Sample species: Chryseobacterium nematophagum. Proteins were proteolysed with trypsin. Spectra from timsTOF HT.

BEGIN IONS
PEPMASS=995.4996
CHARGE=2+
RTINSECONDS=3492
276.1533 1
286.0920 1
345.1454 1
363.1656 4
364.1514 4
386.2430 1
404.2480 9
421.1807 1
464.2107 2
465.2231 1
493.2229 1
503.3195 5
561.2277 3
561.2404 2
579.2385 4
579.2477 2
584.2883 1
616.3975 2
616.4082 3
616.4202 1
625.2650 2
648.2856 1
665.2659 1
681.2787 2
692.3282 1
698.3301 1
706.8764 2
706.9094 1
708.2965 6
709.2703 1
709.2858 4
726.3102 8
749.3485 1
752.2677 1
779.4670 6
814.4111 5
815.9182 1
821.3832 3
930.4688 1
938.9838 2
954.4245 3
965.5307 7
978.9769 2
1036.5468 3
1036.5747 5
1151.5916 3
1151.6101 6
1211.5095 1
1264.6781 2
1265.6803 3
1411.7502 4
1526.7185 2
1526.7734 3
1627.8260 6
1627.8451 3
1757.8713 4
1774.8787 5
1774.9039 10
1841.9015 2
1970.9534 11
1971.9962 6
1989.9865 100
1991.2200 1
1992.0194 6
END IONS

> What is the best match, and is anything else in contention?
NTFTDFIDAGEYLVKEK (99%)

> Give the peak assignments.
276.15  y2
404.25  y3
503.32  y4
616.41  y5
779.47  y6
965.53  y8
1036.57  y9
1151.59  y10
1264.68  y11
1411.75  y12
1526.77  y13
1627.83  y14
814.41  y14^2
1774.88  y15
363.17  b3
464.21  b4
579.24  b5
726.31  b6
954.42  b8
1211.51  b11
386.24  y3-H2O
1757.87  y15-NH3
561.23  b5-H2O
708.30  b6-H2O
709.29  b6-NH3
821.38  b7-H2O
1989.99  p
364.15  internal-FTD
1265.68  y11 iso1